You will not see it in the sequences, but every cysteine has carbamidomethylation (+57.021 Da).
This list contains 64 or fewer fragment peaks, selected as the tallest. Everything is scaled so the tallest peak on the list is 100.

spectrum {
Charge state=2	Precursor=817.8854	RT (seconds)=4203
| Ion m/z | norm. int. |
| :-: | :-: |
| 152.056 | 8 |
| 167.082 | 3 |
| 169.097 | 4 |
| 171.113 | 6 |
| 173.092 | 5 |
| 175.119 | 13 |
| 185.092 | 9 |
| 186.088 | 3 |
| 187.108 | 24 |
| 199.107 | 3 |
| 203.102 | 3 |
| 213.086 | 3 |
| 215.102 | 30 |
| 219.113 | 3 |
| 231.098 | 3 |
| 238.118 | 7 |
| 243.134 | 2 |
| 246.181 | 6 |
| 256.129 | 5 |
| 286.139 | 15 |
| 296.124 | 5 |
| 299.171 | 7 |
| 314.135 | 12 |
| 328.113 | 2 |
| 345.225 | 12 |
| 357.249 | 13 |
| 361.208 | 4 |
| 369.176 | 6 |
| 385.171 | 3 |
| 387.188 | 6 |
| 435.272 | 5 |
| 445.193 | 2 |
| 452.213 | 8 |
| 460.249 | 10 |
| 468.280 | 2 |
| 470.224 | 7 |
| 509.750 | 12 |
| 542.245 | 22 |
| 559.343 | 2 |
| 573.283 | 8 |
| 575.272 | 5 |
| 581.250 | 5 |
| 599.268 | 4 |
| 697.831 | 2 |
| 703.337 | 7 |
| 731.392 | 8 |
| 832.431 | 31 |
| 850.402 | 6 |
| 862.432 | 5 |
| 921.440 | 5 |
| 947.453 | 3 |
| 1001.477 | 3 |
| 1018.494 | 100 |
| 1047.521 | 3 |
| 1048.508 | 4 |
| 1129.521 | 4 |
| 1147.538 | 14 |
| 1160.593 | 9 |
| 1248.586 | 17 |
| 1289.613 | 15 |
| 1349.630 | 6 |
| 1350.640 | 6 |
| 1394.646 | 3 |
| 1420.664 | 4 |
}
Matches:
1. DVATTEPAFQDDAVR (0.99)
PTMs: none
Mass error: -1.3 ppm
Cleavages seen: 12 of 14
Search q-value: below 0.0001
Organism: Ruegeria pomeroyi
Observed mass: 1633.756 Da
What each peak is: internal PA 169.097, internal VA 171.113, internal AT 173.092, y1 175.119, internal TT-18 185.092, a2 187.108, internal TT 203.102, internal TE-18 213.086, b2 215.102, internal AF 219.113, internal TE 231.098, b3 286.139, y3 345.225, b4-18 369.176, b4 387.188, y4 460.249, b5-18 470.224, y9(2+) 509.750, y5 575.272, b6-18 599.268, y6 703.337, y7 850.402, y8 921.440, y9-17 1001.477, y9 1018.494, y10-18 1129.521, y10 1147.538, y11 1248.586, y12 1349.630, y12 13C 1350.640, y13 1420.664

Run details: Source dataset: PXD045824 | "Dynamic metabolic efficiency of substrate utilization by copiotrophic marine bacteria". Organisms in this study: Alteromonas macleodii and Ruegeria pomeroyi DSS-3. Protein cleavage by trypsin. Instrument = Orbitrap Fusion.